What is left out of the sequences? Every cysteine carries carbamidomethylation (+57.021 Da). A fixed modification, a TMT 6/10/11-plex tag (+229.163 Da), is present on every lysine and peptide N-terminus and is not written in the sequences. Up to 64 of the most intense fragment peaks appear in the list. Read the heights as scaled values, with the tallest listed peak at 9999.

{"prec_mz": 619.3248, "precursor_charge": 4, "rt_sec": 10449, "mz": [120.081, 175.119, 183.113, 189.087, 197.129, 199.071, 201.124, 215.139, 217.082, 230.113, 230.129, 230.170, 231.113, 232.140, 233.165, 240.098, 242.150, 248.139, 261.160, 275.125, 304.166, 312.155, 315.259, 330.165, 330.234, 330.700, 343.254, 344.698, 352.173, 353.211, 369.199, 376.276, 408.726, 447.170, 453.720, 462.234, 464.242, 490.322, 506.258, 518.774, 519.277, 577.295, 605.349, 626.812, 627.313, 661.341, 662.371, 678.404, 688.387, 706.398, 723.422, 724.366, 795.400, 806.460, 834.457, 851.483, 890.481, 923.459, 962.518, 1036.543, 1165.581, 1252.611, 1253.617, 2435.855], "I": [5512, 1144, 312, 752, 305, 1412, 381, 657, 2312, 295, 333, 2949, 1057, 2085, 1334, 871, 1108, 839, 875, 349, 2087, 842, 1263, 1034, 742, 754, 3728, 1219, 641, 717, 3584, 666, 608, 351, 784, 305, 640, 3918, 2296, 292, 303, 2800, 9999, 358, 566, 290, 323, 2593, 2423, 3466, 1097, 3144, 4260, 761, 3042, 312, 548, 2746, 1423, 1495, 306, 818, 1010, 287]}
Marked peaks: 175.119 -> y1 | 232.140 -> y2 | 369.199 -> y3 | 506.258 -> y4 | 577.295 -> y5 | 724.366 -> y6 | 795.400 -> y7 | 923.459 -> y8 | 462.234 -> y8++ | 1036.543 -> y9 | 518.774 -> y9++ | 1165.581 -> y10 | 1252.611 -> y11 | 626.812 -> y11++ | 343.254 -> b1 | 490.322 -> b2 | 605.349 -> b3 | 706.398 -> b4 | 834.457 -> b5 | 962.518 -> b6 | 352.173 -> y3-NH3 | 453.720 -> y8-NH3++ | 688.387 -> b4-H2O | 315.259 -> a1 | 678.404 -> a4 | 806.460 -> a5 | 183.113 -> internal LS-H2O | 189.087 -> internal DT-CO | 199.071 -> internal DT-H2O | 201.124 -> internal LS | 217.082 -> internal DT | 230.113 -> internal TQ | 233.165 -> internal FL-CO | 242.150 -> internal LQ | 261.160 -> internal FL | 275.125 -> internal HH | 312.155 -> internal LSE-H2O | 330.165 -> internal LSE | 120.081 -> imm F | 230.170 -> intact tag | 519.277 -> y9++ 13C | 1253.617 -> y11 13C
Ranking:
1. LFDTQQFLSELQAFAHHGR: 99%
Mods: only the fixed ones
Formula: C110[13C]4H169N30[15N]O31
Mass error: -0.2 ppm
Matched intensity: 84%
Cleavages seen: 17 of 18
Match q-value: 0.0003
Protein: Interferon regulatory factor 4 (IRF4, Q15306)
Organism: Homo sapiens
Residues the ladder does not order: F7-L8

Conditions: Organism: Homo sapiens. The digesting enzyme was trypsin. Fragment spectra were generated by HCD and measured on Q Exactive.